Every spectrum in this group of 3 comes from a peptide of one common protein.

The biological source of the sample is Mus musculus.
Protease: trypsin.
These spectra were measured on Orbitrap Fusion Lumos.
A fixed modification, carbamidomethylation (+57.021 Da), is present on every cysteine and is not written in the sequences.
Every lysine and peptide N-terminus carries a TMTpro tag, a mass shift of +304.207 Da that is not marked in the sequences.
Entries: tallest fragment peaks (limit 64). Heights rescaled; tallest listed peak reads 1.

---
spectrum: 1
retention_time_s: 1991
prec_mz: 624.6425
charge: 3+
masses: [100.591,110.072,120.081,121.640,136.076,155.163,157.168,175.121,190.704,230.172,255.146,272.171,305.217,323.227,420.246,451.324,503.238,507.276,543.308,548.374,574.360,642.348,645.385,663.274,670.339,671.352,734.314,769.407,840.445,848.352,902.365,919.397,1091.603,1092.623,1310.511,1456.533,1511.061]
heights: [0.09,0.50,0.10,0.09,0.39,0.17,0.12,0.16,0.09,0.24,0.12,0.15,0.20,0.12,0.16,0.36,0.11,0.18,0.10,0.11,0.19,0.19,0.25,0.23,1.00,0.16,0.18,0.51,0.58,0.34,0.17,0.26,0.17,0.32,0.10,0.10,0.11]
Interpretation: DSYVAIANACCAPR (0.99)
Ions assigned: 136.08 (imm Y), 175.12 (y1), 255.15 (y2-NH3), 272.17 (y2), 305.22 (whole tag), 420.25 (b1), 503.24 (y4), 507.28 (b2), 642.35 (a3), 663.27 (y5), 670.34 (b3), 734.31 (y6), 769.41 (b4), 840.45 (b5), 848.35 (y7), 902.37 (y8-NH3), 919.40 (y8)

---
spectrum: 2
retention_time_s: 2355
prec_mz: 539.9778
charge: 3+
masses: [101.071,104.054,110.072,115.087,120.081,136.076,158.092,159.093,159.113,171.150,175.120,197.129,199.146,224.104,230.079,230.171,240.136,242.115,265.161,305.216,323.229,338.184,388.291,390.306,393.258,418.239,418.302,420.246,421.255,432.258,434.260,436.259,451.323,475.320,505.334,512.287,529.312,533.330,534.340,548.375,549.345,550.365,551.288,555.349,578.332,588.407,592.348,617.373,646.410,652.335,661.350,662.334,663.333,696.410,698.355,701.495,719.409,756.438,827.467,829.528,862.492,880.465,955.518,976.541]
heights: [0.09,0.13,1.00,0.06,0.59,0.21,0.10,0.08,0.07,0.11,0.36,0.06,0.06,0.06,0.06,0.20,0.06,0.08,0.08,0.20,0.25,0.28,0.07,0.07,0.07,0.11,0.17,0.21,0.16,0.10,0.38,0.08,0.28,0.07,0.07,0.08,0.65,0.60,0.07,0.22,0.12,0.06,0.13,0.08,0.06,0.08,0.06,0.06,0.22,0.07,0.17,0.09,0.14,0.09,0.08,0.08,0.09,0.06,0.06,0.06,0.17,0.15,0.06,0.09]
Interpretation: EVITDNLPGSIR (0.99)
Ions assigned: 158.09 (y1-NH3), 175.12 (y1), 224.10 (internal PGS-H2O), 242.12 (internal PGS), 265.16 (y5^2), 305.22 (whole tag), 432.26 (y4), 434.26 (b1), 505.33 (a2), 512.29 (y5-NH3), 529.31 (y5), 533.33 (b2), 646.41 (b3), 756.44 (y7), 862.49 (b5), 976.54 (b6)

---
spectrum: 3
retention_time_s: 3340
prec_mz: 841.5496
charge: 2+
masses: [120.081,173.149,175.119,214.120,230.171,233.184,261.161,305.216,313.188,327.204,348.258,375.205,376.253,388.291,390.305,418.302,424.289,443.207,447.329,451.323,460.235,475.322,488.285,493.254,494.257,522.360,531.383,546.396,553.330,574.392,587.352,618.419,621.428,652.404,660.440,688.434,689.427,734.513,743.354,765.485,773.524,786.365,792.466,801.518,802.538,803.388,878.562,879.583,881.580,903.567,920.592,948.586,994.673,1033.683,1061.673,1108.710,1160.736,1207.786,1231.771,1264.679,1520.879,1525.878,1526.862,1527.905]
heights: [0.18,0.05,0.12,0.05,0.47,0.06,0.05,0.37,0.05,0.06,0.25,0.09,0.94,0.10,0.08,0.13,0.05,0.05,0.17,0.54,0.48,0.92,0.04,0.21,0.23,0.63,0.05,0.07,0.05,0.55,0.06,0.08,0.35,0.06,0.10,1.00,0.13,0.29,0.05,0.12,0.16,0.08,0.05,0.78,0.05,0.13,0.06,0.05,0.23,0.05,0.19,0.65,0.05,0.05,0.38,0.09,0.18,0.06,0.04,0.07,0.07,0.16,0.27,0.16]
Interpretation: AVVNLFLVAK (0.99)
Ions assigned: 120.08 (imm F), 214.12 (internal VN), 261.16 (internal LF), 305.22 (whole tag), 313.19 (internal VVN), 327.20 (internal VNL), 348.26 (a1), 375.21 (internal NLF), 376.25 (b1), 447.33 (a2), 451.32 (y1), 475.32 (b2), 488.29 (internal NLFL), 522.36 (y2), 546.40 (a3), 574.39 (b3), 621.43 (y3), 660.44 (a4), 688.43 (b4), 734.51 (y4), 773.52 (a5), 801.52 (b5), 881.58 (y5), 920.59 (a6), 948.59 (b6), 994.67 (y6), 1033.68 (a7), 1061.67 (b7), 1108.71 (y7), 1160.74 (b8), 1207.79 (y8), 1231.77 (b9)

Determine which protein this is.
Vesicular inhibitory amino acid transporter (Slc32a1, O35633).

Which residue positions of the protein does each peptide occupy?
DSYVAIANACCAPR (184-197), EVITDNLPGSIR (368-379), AVVNLFLVAK (380-389).

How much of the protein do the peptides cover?
Coverage: 36 of 525 residues, 7%.